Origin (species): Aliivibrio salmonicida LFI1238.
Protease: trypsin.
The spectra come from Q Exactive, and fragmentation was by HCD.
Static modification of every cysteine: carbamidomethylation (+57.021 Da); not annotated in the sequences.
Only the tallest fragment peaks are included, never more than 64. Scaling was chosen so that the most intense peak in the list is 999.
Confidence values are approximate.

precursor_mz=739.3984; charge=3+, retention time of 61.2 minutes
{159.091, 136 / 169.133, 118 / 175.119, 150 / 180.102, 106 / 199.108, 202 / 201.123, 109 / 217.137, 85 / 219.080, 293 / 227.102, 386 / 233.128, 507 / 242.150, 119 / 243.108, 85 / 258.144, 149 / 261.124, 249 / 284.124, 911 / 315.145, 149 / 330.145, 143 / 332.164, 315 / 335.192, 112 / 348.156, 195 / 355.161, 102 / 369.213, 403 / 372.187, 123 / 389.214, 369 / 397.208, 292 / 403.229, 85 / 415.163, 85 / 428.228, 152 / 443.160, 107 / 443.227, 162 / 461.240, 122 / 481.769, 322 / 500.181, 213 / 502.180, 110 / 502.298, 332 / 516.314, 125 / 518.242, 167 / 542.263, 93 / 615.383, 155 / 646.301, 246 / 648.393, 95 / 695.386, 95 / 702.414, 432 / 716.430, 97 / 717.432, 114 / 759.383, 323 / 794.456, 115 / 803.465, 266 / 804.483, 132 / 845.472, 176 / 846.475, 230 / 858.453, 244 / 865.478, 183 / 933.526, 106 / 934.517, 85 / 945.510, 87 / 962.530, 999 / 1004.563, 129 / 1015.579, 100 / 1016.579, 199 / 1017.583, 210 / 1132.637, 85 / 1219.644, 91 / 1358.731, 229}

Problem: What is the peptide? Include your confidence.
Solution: AM(ox)LWQIVPEGLPYSIINQK
Assignment confidence: 0.99

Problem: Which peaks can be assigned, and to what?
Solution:
mz,ion
962.530,y8
284.124,internal-PEG
233.128,internal-PY-CO
702.414,y6
227.102,internal-PE
389.214,y3
502.298,y4
759.383,b6
481.769,y8++
332.164,b3
219.080,b2
397.208,internal-PEGL
261.124,internal-PY
646.301,b5
858.453,b7
1358.731,y12
199.108,internal-PE-CO
348.156,internal-PYS
865.478,y7
518.242,b4
615.383,y5
428.228,internal-LWQ
315.145,internal-WQ
258.144,y2-NH3
330.145,internal-PYS-H2O
159.091,imm W
372.187,y3-NH3
461.240,internal-LPYS
242.150,internal-QI
794.456,b7-CH4SO
201.123,internal-SI
695.386,b6-CH4SO
945.510,y8-NH3
1132.637,y10
243.108,internal-NQ

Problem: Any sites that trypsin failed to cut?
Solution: There are none.

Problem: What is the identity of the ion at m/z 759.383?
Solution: The m/z 759.383 peak is b6, meaning the first 6 residues (AMLWQI), charge 1+.

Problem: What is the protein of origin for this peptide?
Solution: DNA-directed RNA polymerase subunit beta' (rpoC, B6ENR2), residues 577 to 595.

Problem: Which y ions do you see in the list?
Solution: y3, y4, y5, y6, y7, y8, y10 and y12.